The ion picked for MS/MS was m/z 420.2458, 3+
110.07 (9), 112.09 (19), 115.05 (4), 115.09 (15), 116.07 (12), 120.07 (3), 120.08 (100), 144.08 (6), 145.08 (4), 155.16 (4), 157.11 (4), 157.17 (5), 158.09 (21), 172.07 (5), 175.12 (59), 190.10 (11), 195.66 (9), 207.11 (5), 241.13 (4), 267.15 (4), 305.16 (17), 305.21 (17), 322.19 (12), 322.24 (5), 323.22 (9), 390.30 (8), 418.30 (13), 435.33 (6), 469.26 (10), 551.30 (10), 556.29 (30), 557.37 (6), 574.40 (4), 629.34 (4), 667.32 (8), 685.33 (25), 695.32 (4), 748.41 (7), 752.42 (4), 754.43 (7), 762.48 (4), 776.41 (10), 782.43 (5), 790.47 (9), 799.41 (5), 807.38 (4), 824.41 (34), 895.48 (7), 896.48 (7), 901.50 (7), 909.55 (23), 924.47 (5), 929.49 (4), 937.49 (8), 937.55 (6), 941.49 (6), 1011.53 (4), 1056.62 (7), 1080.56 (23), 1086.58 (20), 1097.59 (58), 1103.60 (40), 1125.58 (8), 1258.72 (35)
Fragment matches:
175.12 y1
322.19 y2
469.26 y3
556.29 y4
685.33 y5
418.30 b1
574.40 b2
790.47 b4
937.55 b5
157.11 y1-H2O
158.09 y1-NH3
305.16 y2-NH3
667.32 y5-H2O
824.41 y6-NH3
557.37 b2-NH3
390.30 a1
762.48 a4
909.55 a5
1258.72 precursor
112.09 imm. R-NH3
120.08 imm. F
305.21 intact tag
Best match: [TMTpro]-IRESFFR
Chance of being right: 99%
Other candidates: none close
Modifications: a TMTpro tag on the N-terminus
Elemental formula: C52[13C]7H92N14[15N]2O14
Calculated mass: 1257.7154 Da
Mass error: +0.1 ppm
Protein: Cytochrome b-c1 complex subunit 8 (UQCRQ, O14949)
Location: 42-48
Species: Homo sapiens
Stretches of unproven order: none

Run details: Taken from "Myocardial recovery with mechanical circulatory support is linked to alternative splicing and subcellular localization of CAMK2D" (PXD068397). Biological source: Homo sapiens. The proteins underwent trypsin digestion. Spectrometer: Q Exactive HF-X. Fragments with a clear isotope pattern were recalculated as singly charged ions.